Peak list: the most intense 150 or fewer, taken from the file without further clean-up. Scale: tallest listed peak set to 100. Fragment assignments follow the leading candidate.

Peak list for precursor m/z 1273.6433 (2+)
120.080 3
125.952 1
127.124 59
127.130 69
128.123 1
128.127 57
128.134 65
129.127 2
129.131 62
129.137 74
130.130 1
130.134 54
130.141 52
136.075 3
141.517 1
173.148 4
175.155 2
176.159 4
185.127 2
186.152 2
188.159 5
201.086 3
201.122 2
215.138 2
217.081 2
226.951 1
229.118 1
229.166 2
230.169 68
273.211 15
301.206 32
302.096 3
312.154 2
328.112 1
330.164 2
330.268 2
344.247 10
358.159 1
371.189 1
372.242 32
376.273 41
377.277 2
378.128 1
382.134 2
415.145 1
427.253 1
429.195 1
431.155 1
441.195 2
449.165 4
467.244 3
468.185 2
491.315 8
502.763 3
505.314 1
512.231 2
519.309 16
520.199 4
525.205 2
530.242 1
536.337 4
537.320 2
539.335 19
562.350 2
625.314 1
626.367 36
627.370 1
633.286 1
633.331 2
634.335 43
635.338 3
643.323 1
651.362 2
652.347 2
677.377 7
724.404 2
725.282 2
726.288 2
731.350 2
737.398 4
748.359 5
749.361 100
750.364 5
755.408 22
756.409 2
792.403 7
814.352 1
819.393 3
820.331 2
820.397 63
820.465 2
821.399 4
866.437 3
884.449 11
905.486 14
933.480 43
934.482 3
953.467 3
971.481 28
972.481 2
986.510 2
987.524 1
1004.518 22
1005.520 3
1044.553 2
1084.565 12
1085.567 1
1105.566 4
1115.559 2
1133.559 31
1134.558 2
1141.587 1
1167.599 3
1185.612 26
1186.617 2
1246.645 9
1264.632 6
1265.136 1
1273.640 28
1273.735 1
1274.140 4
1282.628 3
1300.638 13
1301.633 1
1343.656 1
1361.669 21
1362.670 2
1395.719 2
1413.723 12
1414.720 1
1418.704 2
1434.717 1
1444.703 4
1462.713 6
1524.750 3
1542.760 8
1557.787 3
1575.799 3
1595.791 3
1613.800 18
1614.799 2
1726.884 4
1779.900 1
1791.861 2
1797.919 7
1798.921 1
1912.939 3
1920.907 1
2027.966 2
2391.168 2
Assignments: 376.273 y1 +K(tmt); 539.335 y2 +Y; 626.367 y3 +S; 755.408 y4 +E; 884.449 y5 +E; 971.481 y6 +S; 1084.565 y7 +L; 1185.612 y8 +T; 1300.638 y9 +D; 1413.723 y10 +L; 1542.760 y11 +E; 1613.800 y12 +A; 1726.884 y13 +I; 1797.919 y14 +A; 1912.939 y15 +D; 2027.966 y16 +D; 301.206 b1 +(tmt)-A; 372.242 b2 +A; 519.309 b3 +F; 634.335 b4 +D; 749.361 b5 +D; 820.397 b6 +A; 933.480 b7 +I; 1004.518 b8 +A; 1133.559 b9 +E; 1246.645 b10 +L; 1361.669 b11 +D; 1462.713 b12 +T; 1575.799 b13 +L; 1791.861 b15 +SE; 1920.907 b16 +E; 737.398 y4-H2O; 866.437 y5-H2O; 953.467 y6-H2O; 1167.599 y8-H2O; 1282.628 y9-H2O; 1395.719 y10-H2O; 1524.750 y11-H2O; 1595.791 y12-H2O; 1779.900 y14-H2O; 731.350 b5-H2O; 986.510 b8-H2O; 1343.656 b11-H2O; 1444.703 b12-H2O; 1557.787 b13-H2O; 273.211 a1; 344.247 a2; 491.315 a3; 792.403 a6; 905.486 a7; 1105.566 a9; 1434.717 a12; 1264.632 precursor-H2O^2; 1273.640 precursor^2; 185.127 internal AI; 201.086 internal AE; 201.122 internal LS; 215.138 internal TL; 217.081 internal DT; 229.118 internal LD; 302.096 internal DDA; 312.154 internal LDT-H2O; 330.164 internal LDT; 358.159 internal ELD; 371.189 internal DAIA; 378.128 internal FDD; 427.253 internal IAEL; 429.195 internal AELD; 449.165 internal AFDD; 120.080 immonium F; 136.075 immonium Y; 230.169 tag ion; 127.124 reporter; 127.130 reporter; 128.123 reporter; 128.127 reporter; 128.134 reporter; 129.127 reporter; 129.131 reporter; 129.137 reporter; 130.130 reporter; 130.134 reporter; 130.141 reporter; 377.277 y1 M+1; 627.370 y3 M+1; 635.338 b4 M+1; 750.364 b5 M+1; 756.409 y4 M+1; 821.399 b6 M+1; 934.482 b7 M+1; 972.481 y6 M+1; 1005.520 b8 M+1; 1085.567 y7 M+1; 1134.558 b9 M+1; 1186.617 y8 M+1; 1265.136 precursor-H2O^2 M+1; 1274.140 precursor^2 M+1; 1301.633 y9 M+1; 1362.670 b11 M+1; 1414.720 y10 M+1; 1614.799 y12 M+1; 1798.921 y14 M+1
Candidate sequences:
* (tmt)-AAFDDAIAELDTLSEESYK(tmt)	near certain, 99%
Modified residues: a TMT 6/10/11-plex tag on the N-terminus and a TMT 6/10/11-plex tag on K19
Cleavages seen: 18 of 18
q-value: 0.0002
Measured neutral mass: 2545.272 Da
Order taken from the database: none

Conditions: Protein cleavage by trypsin. The peptide ions were fragmented by HCD.